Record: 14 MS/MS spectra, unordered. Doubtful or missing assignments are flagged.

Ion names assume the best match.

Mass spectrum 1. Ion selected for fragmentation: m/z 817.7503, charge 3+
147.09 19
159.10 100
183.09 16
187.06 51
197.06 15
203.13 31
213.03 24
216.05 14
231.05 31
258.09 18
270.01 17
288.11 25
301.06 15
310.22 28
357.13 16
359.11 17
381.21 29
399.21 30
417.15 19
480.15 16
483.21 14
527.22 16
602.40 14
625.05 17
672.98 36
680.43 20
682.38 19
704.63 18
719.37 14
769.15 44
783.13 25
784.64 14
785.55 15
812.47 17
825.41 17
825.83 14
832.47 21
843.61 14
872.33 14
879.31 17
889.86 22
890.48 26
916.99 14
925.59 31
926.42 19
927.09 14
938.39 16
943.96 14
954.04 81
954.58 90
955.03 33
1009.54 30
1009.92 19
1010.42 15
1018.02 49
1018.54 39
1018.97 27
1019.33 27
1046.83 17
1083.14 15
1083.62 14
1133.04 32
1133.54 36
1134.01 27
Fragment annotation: 147.09: y1, 159.10: a2, 187.06: b2, 270.01: b3-H2O, 288.11: b3, 310.22: y2, 381.21: y3, 399.21: b4-H2O, 417.15: b4, 480.15: y4, 527.22: b5-H2O, 680.43: y6, 769.15: y13++, 825.41: y14++, 889.86: y15++, 925.59: y16++, 954.04: y17++, 1018.02: y18++, 1133.54: y20++
Possible sequences: {"SVTEQGAELSNE[+14.0157]ERNLLSVAYK": "30%", "SVTEQGAELSNEE[+14.0157]RNLLSVAYK": "30%", "SVTEQGAELSNEER[+14.0157]NLLSVAYK": "25%", "none of these": "15%"}
Same sequence; the site is what is uncertain.
Protein's organism: Homo sapiens

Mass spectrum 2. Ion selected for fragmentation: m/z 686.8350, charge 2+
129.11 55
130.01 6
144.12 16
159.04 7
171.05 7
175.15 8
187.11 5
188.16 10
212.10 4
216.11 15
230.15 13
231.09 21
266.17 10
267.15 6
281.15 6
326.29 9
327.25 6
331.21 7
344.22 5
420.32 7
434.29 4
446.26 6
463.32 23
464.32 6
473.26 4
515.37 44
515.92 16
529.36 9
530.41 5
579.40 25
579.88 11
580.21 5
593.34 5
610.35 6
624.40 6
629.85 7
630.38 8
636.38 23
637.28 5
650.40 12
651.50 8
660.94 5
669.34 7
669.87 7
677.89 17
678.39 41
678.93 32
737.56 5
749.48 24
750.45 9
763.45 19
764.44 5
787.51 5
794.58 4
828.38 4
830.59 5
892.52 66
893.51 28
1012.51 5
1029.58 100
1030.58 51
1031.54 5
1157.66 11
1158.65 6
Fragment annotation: 175.15: y1, 188.16: a2, 216.11: b2, 326.29: b3-H2O, 344.22: b3, 420.32: y3, 463.32: b4-H2O, 515.37: y8++, 579.40: y9++, 593.34: b5-NH3, 610.35: b5, 629.85: y10++, 650.40: y5, 677.89: p-H2O++, 763.45: y6, 764.44: y6 isotope, 892.52: y7, 893.51: y7 isotope, 1012.51: y8-NH3, 1029.58: y8, 1030.58: y8 isotope, 1157.66: y9, 1158.65: y9 isotope
Possible sequences: {"NTKHEISE[+14.0157]MNR": "55%", "NTKHE[+14.0157]ISEMNR": "30%", "none of these": "15%"}
Same sequence; the site is what is uncertain.

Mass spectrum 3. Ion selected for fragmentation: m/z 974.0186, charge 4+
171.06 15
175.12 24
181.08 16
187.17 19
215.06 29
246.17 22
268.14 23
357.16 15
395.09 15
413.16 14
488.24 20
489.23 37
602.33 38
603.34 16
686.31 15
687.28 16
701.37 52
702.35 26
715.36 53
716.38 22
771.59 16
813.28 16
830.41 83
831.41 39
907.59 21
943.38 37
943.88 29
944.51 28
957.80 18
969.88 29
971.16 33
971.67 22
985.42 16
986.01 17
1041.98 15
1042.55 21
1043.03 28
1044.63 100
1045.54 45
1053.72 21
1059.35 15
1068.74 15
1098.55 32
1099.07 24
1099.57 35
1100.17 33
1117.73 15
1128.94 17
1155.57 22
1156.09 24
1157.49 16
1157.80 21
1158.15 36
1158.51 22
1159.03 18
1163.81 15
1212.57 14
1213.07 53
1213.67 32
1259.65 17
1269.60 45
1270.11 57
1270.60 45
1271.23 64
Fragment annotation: 175.12: y1, 187.17: a2, 215.06: b2, 246.17: y2, 268.14: b3-H2O, 357.16: y3-H2O or a4, 488.24: b5, 489.23: y4, 602.33: y5, 603.34: y5 isotope, 686.31: b13++, 701.37: y6, 702.35: y6 isotope, 715.36: b7, 716.38: b7 isotope, 830.41: y7, 831.41: y7 isotope, 943.38: y8, 969.88: p-H2O++++, 985.42: b18++, 1041.98: b19++, 1044.63: y9, 1045.54: y9 isotope, 1099.07: b20++, 1155.57: b21++, 1157.80: y10, 1213.07: b22++, 1270.11: b23++
Possible sequences: {"ITAVCKVPDESEVVVERDIILDNPTLTLEVLNEAR": "99%"}
Elemental formula: C169H286N44O58S
Error: -1.3 ppm
Protein's organism: Homo sapiens
Order taken from the database: I1-T2, A3-C5, K6-V7, P8-V13, V14-D18, P24-T25, N32-E33

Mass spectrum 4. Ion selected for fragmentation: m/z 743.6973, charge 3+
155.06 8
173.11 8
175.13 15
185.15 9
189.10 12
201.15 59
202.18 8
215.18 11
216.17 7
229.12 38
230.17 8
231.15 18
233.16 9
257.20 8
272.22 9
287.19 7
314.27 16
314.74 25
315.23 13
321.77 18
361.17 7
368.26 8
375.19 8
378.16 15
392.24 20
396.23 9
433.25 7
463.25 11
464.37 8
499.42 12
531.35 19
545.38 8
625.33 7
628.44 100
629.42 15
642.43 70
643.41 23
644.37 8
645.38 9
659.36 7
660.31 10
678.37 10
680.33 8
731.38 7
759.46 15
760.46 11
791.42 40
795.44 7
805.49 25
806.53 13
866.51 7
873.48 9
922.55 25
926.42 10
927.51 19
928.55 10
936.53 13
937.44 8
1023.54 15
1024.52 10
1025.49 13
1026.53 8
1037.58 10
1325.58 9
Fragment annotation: no ion series assigned
Possible sequences: not identified

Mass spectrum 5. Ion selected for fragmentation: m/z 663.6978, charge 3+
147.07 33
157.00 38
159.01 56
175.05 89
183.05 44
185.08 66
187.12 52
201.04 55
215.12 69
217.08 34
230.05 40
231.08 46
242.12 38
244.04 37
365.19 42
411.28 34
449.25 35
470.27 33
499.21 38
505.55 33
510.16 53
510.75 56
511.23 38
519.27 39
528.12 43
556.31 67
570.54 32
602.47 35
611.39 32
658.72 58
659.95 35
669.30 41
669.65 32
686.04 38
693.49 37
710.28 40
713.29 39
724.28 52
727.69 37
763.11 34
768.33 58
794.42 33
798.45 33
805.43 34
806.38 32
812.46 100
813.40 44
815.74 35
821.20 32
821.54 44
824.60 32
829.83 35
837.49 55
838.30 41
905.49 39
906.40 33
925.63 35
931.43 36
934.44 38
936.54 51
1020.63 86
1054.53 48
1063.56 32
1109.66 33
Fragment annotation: 147.07: y1, 230.05: a2, 365.19: y3, 499.21: b4, 528.12: b9++, 693.49: y6, 710.28: y12++, 812.46: b7 or b14++, 821.54: y7, 925.63: b8, 934.44: y8, 1054.53: b9, 1063.56: y9
Possible sequences: {"RTLQALEIELQSQLAM[+15.9949]K via the M+1 peak": "99%"}
Elemental formula: C85H150N24O28S
Protein's organism: Homo sapiens
Order taken from the database: R1-Q4, L6-I8, S12-L14, A15-M16

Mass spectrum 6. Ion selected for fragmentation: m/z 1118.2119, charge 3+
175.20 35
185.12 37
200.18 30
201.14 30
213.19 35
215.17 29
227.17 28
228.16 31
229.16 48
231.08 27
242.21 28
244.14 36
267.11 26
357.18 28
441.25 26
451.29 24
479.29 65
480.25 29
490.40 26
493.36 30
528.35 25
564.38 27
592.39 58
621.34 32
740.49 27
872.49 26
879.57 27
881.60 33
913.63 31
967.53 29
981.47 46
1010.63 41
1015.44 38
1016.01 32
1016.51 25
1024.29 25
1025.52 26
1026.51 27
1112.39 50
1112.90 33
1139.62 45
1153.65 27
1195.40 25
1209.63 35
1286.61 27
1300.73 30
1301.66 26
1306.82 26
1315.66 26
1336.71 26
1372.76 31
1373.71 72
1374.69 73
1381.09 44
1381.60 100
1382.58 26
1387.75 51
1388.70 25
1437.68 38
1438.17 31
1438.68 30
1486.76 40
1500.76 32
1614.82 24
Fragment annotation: 175.20: y1, 185.12: a2, 213.19: b2, 228.16: y2-H2O, 441.25: y7++, 451.29: a4, 479.29: b4, 490.40: y4, 564.38: a5, 592.39: b5, 621.34: y5, 881.60: y7, 981.47: b8, 1010.63: y8, 1112.39: p-H2O+++, 1139.62: y9, 1209.63: b10, 1286.61: y10, 1306.82: y22-H2O++, 1315.66: y22++, 1373.71: y11, 1374.69: y11 isotope, 1381.60: y23++, 1437.68: y24++, 1486.76: y12, 1614.82: y13
Possible sequences: {"VIEHIME[+14.0157]DLDTNADKQLSFEEFIMLMAR": "45%", "VIEHIMED[+14.0157]LDTNADKQLSFEEFIMLMAR": "25%", "VIEHIMEDLD[+14.0157]TNADKQLSFEEFIMLMAR": "10%", "VIEHIMEDLDTNAD[+14.0157]KQLSFEEFIMLMAR": "5%", "none of these": "15%"}
Same sequence; the site is what is uncertain.
Protein's organism: Homo sapiens

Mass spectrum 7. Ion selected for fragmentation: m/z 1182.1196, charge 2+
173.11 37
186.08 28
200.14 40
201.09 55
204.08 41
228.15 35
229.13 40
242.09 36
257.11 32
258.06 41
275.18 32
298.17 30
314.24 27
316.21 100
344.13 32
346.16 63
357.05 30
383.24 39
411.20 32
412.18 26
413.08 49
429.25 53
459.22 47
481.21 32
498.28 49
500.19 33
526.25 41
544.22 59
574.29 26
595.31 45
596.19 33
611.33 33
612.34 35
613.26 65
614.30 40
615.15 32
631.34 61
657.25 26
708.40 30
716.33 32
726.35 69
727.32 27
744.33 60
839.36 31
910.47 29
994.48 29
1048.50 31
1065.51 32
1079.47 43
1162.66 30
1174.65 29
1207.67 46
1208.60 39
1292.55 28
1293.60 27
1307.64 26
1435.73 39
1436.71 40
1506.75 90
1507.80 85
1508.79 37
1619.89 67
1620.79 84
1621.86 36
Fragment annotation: 173.11: a2, 201.09: b2, 257.11: y2-H2O, 275.18: y2, 298.17: b3-H2O, 316.21: b3, 346.16: y3, 411.20: b4-H2O, 429.25: b4, 459.22: y4, 526.25: b5-H2O, 544.22: b5, 574.29: y5, 613.26: b6-H2O, 631.34: b6, 716.33: a7, 726.35: b7-H2O, 727.32: b7-H2O isotope, 744.33: b7, 839.36: b8-H2O, 910.47: b9-H2O, 994.48: y8, 1065.51: y9, 1292.55: y11, 1293.60: y11 isotope, 1435.73: y12, 1436.71: y12 isotope, 1506.75: y13, 1507.80: y13 isotope, 1619.89: y14, 1620.79: y14 isotope
Possible sequences: {"SLDLDSIIAE[+14.0157]VKAQYEDIAQK": "50%", "SLDLDSIIAEVK[+14.0157]AQYEDIAQK": "30%", "SLDLDSIIAEVKAQYE[+14.0157]DIAQK": "5%"}
Same sequence; the site is what is uncertain.
Protein's organism: Homo sapiens

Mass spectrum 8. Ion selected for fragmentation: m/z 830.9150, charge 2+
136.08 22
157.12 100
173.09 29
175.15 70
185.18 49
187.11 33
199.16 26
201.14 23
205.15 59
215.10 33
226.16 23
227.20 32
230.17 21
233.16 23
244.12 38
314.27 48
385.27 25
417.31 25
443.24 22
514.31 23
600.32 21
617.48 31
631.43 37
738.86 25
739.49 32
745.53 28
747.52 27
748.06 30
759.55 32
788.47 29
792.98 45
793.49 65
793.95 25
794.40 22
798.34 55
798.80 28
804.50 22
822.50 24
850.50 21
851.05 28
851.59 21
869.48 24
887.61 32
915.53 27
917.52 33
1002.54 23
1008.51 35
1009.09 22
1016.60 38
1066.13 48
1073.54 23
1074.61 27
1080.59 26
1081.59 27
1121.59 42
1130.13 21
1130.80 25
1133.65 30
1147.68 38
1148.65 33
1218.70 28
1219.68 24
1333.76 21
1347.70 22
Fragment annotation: 157.12: a2 or y1-H2O, 175.15: y1, 185.18: b2, 314.27: b3, 417.31: y3, 443.24: b4, 514.31: b5, 631.43: y5, 738.86: y12++, 759.55: y6, 887.61: y7, 1002.54: a9, 1016.60: y8, 1147.68: y9, 1148.65: y9 isotope, 1218.70: y10, 1219.68: y10 isotope, 1347.70: y11
Possible sequences: {"ALEEAMEQKAE[+14.0157]LER": "70%", "ALEEAMEQK[+14.0157]AELER": "5%", "ALEEAMEQKAELE[+14.0157]R": "5%", "none of these": "20%"}
Same sequence; the site is what is uncertain.
Protein's organism: Homo sapiens

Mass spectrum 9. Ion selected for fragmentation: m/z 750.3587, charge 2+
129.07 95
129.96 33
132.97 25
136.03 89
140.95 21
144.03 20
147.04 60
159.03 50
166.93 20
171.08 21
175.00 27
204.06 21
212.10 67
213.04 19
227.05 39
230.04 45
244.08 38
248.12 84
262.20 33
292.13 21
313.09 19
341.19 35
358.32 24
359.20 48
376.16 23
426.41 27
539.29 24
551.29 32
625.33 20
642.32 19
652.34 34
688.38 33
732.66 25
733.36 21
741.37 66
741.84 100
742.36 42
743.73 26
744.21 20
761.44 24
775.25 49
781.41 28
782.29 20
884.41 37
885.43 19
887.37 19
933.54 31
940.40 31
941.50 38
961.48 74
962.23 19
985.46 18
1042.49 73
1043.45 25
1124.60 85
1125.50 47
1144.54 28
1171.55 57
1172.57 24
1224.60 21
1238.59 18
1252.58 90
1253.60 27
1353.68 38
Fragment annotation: 129.07: y1-H2O, 136.03: imm Y, 147.04: y1, 159.03: imm W, 227.05: b2-NH3, 244.08: b2, 248.12: y2, 358.32: y3-H2O, 376.16: y3, 539.29: y4, 688.38: b6, 741.37: p-H2O++, 775.25: b7, 941.50: y7, 961.48: b8, 1124.60: b9, 1125.50: b9 isotope, 1224.60: a10, 1238.59: y10-H2O, 1252.58: b10, 1253.60: b10 isotope, 1353.68: b11
Possible sequences: {"SRTE[+14.0157]AESWYQTK": "65%", "SRTEAE[+14.0157]SWYQTK": "20%", "none of these": "15%"}
Same sequence; the site is what is uncertain.
Protein's organism: Homo sapiens

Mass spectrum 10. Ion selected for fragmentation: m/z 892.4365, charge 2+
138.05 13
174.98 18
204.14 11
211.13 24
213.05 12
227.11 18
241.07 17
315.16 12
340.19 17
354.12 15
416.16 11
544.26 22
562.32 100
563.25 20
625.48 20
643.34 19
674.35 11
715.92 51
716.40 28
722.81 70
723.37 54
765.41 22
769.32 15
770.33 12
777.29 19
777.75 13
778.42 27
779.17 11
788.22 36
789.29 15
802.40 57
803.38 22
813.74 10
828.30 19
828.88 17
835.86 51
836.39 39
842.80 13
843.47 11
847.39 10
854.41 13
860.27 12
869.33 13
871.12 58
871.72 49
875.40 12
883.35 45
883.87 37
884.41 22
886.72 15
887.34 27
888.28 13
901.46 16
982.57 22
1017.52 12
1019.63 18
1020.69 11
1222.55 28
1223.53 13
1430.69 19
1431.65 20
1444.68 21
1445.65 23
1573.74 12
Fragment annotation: 211.13: b2, 340.19: b3, 544.26: y5-H2O, 562.32: y5, 563.25: y5 isotope, 674.35: y12++, 722.81: y13++, 802.40: y7, 803.38: y7 isotope, 835.86: y15++, 883.87: p-H2O++, 901.46: y8, 982.57: b9, 1222.55: b11, 1223.53: b11 isotope, 1444.68: y13, 1445.65: y13 isotope, 1573.74: y14
Possible sequences: {"IPEPGC[+57.0215]TKVPE[+14.0157]PGC[+57.0215]TK": "35%", "none of these": "65%"}

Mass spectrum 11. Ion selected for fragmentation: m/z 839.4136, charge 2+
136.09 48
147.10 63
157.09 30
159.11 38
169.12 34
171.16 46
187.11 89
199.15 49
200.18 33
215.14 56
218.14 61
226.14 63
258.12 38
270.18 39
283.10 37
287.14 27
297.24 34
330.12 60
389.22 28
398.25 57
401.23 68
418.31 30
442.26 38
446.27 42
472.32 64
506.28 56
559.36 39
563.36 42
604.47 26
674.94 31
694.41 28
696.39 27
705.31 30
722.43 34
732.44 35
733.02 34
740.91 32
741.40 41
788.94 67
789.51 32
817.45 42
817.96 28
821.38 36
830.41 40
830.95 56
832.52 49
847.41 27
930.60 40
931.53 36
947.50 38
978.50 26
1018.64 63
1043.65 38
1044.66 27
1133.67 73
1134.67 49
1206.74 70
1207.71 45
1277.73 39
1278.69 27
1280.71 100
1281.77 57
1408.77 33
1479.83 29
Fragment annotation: 147.10: y1, 171.16: a2, 199.15: b2, 270.18: b3, 398.25: b4, 705.31: y12++, 788.94: y14++, 830.41: p-H2O++, 832.52: y7, 947.50: y8, 1018.64: y9, 1133.67: y10, 1134.67: y10 isotope, 1280.71: y11, 1281.77: y11 isotope, 1408.77: y12, 1479.83: y13
Possible sequences: {"TPAQFDADE[+14.0157]LRAAMK": "50%", "TPAQFDADELR[+14.0157]AAMK": "30%", "none of these": "20%"}
Same sequence; the site is what is uncertain.

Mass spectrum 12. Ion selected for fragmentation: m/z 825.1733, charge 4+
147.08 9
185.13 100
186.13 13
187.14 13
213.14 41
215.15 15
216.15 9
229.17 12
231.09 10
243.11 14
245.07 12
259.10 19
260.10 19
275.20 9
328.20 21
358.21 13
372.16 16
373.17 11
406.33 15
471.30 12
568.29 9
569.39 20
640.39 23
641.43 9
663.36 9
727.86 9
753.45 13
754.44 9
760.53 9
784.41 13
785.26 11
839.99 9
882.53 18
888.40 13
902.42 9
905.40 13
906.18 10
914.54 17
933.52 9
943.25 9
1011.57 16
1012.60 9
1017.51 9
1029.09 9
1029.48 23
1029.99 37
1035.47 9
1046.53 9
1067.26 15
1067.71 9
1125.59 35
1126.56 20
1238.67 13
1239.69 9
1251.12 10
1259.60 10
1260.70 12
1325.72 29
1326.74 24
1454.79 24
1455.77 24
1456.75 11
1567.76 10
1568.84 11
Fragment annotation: no ion series assigned
Possible sequences: no confident match

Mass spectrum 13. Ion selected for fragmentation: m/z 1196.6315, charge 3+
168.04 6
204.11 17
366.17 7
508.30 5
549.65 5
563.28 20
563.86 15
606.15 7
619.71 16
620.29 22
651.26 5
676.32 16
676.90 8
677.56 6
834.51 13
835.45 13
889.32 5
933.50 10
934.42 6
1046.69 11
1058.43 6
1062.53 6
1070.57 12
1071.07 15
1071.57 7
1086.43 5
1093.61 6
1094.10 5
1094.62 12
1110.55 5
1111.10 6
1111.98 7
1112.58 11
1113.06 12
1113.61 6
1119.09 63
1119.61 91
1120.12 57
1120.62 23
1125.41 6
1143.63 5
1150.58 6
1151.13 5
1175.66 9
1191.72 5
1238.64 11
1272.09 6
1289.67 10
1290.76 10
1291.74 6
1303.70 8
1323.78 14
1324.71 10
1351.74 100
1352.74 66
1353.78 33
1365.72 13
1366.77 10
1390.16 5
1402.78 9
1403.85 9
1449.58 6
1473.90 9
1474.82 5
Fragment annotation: 563.28: b10++, 620.29: y5, 676.32: b12++, 834.51: y7, 889.32: b8, 933.50: y8, 934.42: y8 isotope, 1046.69: y9, 1070.57: y19++, 1093.61: b20++, 1119.09: y20++, 1150.58: b21++, 1175.66: y10, 1238.64: b11, 1289.67: y11, 1290.76: y11 isotope, 1323.78: a12, 1351.74: b12, 1352.74: b12 isotope, 1402.78: y12, 1403.85: y12 isotope, 1473.90: y13, 1474.82: y13 isotope
Possible sequences: {"SGNTFRPEVHLLPPPSE[+14.0157]ELALNELVTLTC[+57.0215]LAR": "20%", "SGNTFRPEVHLLPPPSEE[+14.0157]LALNELVTLTC[+57.0215]LAR": "20%", "none of these": "60%"}
Same sequence; the site is what is uncertain.

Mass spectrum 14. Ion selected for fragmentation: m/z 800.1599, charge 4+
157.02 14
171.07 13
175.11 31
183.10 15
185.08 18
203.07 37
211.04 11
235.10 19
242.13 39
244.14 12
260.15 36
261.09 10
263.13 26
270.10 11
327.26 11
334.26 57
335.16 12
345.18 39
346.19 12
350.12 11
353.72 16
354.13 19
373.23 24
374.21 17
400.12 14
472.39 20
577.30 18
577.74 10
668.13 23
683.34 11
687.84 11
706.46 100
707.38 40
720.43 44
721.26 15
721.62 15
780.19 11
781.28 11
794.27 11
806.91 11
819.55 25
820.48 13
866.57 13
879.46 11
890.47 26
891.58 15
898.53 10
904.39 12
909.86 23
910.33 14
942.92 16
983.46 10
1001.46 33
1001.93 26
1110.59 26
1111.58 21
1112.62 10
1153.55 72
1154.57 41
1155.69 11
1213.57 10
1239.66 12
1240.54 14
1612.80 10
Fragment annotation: no ion series assigned
Possible sequences: no peptide assigned

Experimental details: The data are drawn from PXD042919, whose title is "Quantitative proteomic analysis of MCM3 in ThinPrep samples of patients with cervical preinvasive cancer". The sample analysed here came from Homo sapiens. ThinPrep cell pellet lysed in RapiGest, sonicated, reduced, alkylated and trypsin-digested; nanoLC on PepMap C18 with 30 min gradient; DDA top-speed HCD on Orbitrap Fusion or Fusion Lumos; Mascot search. Peptides were generated by digestion with trypsin. MS2 resolution: low (0.5 m/z tolerance).